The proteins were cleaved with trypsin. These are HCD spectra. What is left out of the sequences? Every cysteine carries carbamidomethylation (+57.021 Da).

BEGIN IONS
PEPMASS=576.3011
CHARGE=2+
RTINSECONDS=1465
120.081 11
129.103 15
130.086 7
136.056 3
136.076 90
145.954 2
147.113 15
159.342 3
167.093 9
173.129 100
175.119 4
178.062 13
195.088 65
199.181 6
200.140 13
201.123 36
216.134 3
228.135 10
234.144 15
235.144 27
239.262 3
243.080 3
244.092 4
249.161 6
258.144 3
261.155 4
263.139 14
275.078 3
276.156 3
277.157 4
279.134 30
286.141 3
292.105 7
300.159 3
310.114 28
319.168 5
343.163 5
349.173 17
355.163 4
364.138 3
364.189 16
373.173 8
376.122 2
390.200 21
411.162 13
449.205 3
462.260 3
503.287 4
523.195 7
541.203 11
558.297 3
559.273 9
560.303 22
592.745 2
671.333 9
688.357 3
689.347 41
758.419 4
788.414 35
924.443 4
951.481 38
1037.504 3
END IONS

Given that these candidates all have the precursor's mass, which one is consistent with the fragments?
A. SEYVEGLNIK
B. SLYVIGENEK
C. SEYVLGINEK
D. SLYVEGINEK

Best fit: D

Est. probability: 99%
Fragment ions:
- 147.113: y1
- 276.156: y2
- 390.200: y3
- 503.287: y4
- 560.303: y5
- 689.347: y6
- 788.414: y7
- 951.481: y8
- 201.123: b2
- 364.189: b3
- 129.103: y1-H2O
- 130.086: y1-NH3
- 258.144: y2-H2O
- 373.173: y3-NH3
- 671.333: y6-H2O
- 173.129: a2
- 200.140: internal IN-CO
- 228.135: internal IN
- 235.144: internal YV-CO
- 244.092: internal NE
- 249.161: internal LY-CO
- 263.139: internal YV
- 277.157: internal LY
- 286.141: internal VEG
- 449.205: internal YVEG
- 136.076: Y immonium